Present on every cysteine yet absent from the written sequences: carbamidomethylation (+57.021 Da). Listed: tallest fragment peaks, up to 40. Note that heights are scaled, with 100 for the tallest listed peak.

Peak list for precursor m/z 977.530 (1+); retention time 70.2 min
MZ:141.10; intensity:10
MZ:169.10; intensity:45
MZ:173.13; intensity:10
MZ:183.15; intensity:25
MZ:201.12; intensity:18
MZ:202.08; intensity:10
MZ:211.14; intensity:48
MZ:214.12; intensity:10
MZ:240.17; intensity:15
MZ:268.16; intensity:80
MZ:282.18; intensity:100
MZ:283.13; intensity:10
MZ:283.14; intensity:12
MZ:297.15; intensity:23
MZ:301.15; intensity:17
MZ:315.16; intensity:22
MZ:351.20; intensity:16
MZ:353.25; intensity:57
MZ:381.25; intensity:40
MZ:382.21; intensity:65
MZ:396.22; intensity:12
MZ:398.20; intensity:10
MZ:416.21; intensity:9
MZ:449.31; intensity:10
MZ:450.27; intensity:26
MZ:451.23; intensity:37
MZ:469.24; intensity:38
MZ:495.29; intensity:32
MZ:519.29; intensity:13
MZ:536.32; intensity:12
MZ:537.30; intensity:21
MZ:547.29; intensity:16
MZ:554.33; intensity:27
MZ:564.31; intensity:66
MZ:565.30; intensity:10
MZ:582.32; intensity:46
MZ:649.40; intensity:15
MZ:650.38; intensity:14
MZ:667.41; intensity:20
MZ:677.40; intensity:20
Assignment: LPAVNSITY, 99%
Modified residues: none
Explained intensity: 69%
Precursor neutral mass: 976.523 Da
Order taken from the database: L1-P2, T8-Y9
Fragment assignments:
282.18  b3
268.16  int. PAV
564.31  b6-H2O
382.21  int. PAVN
353.25  a4
211.14  b2
582.32  b6
381.25  b4
469.24  int. PAVNS
495.29  b5
554.33  a6
183.15  a2
297.15  int. NSI-H2O
315.16  int. NSI
677.40  b7-H2O
301.15  int. VNS
283.14  int. VNS-H2O
283.13  y2
565.30  b6-NH3
416.21  int. NSIT

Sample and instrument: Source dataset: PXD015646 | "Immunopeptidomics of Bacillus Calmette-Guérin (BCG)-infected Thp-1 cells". Sample details: organism: Homo sapiens infected with Mycobacterium bovis BCG; strain: THP-1; material: macrophage-like cells (PMA-differentiated); treatment: infection with BCG-GFP; extract: HLA class I-bound peptides (W6/32 immunoprecipitation); fraction: pooled odd HPLC fractions. No protease was added before measurement. Mass spectrometer: Orbitrap Fusion Lumos.